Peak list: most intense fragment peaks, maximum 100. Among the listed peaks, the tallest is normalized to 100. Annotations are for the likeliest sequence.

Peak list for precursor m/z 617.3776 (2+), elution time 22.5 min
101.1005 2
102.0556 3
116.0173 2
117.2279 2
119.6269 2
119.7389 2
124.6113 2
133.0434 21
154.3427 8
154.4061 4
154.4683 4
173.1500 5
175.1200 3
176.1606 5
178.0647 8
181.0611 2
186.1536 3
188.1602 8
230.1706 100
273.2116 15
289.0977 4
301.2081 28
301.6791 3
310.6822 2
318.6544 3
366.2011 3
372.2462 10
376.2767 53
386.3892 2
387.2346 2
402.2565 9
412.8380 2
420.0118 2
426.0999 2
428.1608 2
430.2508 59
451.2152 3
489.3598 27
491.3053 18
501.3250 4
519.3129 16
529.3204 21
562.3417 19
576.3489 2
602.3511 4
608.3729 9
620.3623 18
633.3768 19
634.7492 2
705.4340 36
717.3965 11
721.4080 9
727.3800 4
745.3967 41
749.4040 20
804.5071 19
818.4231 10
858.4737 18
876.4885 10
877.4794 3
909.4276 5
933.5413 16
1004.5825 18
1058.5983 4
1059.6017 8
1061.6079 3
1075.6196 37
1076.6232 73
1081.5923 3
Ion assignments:
y1+: 376.2767
y2+: 489.3598
y4+: 705.4340
y5+: 804.5071
y6+: 933.5413
b1+: 301.2081
b2+: 430.2508
b3+: 529.3204
b5+: 745.3967
b6+: 858.4737
b5-H2O+: 727.3800
a1+: 273.2116
a2+: 402.2565
a3+: 501.3250
a5+: 717.3965
precursor-H2O++: 608.3729
imm E: 102.0556
tag ion: 230.1706
Candidates:
1. (+229.16)-AEVSELK(+229.16) (prob. 95%)
Formula: C49[13C]8H98N10[15N]2O17 | Error: +2.0 ppm | Observed mass: 1232.741 Da

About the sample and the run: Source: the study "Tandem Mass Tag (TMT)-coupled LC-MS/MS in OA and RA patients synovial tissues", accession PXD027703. In terms of species, the sample is from Homo sapiens. Sample details: run type: fraction series; material: synovial tissue; mixed groups: rheumatoid arthritis pools and osteoarthritis pools; extract: high pH reversed-phase peptide fraction. Protease: trypsin. Spectra were recorded on Q Exactive using HCD fragmentation.